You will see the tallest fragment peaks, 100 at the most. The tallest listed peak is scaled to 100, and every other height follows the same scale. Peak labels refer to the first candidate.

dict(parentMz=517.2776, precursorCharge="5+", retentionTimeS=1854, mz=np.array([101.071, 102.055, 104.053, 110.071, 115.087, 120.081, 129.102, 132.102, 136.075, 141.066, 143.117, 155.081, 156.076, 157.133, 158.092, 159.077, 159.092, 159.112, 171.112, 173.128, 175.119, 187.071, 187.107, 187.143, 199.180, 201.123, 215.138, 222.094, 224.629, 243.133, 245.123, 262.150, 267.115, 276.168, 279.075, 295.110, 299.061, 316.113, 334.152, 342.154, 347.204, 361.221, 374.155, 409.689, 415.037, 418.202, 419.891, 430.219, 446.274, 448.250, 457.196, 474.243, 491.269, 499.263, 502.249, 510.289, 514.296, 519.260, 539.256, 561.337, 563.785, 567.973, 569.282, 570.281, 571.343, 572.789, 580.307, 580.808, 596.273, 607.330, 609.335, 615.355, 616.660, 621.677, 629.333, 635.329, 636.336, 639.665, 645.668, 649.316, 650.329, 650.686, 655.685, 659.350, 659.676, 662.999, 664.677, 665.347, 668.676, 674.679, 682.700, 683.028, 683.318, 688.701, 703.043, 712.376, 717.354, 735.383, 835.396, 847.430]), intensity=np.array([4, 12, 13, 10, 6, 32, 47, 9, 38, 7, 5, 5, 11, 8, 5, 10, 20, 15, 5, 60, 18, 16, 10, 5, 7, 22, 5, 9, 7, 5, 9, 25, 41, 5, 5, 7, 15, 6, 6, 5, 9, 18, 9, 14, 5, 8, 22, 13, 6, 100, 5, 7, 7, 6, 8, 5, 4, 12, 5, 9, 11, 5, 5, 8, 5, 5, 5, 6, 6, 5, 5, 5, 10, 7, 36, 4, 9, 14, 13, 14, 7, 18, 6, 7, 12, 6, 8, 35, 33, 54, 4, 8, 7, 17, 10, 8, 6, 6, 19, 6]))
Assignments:
120.081: immonium F
158.092: y1-NH3
175.119: y1
224.629: y4²⁺
245.123: y2-NH3
262.150: y2
361.221: y3
430.219: b4-H2O
448.250: y4
474.243: b9²⁺
561.337: y5
616.660: b18³⁺
621.677: y18³⁺
635.329: y12²⁺
645.668: b19³⁺
650.686: y19³⁺
674.679: b20³⁺
688.701: y20³⁺
712.376: b21³⁺
Top candidate: RGFSANSARLPGVSRSGFSSISVSR
Chance of being right: 99%
PTMs: none | Monoisotopic mass: 2581.3473 Da | Precursor mass error: +1.7 ppm | Matched intensity: 29% | Cleavages seen: 12 of 24 | Order not shown by the fragments: R1-A5, A8-R9, L10-V13, S14-F18

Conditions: Source species: Homo sapiens. enzyme=trypsin. Fragmentation was carried out by HCD.